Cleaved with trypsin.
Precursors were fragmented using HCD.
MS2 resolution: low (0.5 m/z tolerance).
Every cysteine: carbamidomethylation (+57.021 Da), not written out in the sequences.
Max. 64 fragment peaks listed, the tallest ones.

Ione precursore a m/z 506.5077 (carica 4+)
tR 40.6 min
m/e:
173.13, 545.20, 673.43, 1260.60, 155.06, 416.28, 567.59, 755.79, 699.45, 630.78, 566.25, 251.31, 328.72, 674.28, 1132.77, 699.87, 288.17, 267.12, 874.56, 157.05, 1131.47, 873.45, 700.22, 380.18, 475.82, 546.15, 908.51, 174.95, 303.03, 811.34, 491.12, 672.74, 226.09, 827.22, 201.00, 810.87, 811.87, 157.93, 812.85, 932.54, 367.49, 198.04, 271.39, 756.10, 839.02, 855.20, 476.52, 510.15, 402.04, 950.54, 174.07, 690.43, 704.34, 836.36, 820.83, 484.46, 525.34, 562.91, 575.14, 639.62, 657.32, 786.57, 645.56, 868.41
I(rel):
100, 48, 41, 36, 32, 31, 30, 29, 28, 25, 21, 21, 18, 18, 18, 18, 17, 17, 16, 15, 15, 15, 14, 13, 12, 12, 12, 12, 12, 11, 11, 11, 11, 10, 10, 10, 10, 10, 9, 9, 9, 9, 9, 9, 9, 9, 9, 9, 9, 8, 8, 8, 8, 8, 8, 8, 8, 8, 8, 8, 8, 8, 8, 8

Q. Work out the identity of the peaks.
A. 174.95 y1; 416.28 y3; 545.20 y4; 673.43 y5; 786.57 y6; 873.45 y7; 1131.47 y9; 566.25 y9^2; 1260.60 y10; 630.78 y10^2; 699.45 y11^2; 755.79 y12^2; 201.00 b2; 157.05 y1-H2O; 173.13 a2; 288.17 y2 or b3; 546.15 y4 13C; 674.28 y5 13C

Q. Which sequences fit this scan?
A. AESPQLHEEESLKEQLR
Estimated confidence: very strong, 99%

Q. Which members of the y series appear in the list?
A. y1, y3, y4, y5, y6, y7, y9, y10, y11 and y12.

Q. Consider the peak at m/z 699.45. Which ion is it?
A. The m/z 699.45 peak is y11^2, meaning the last 11 residues (HEEESLKEQLR), charge 2+.

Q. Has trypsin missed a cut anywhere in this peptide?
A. 1, located after K13.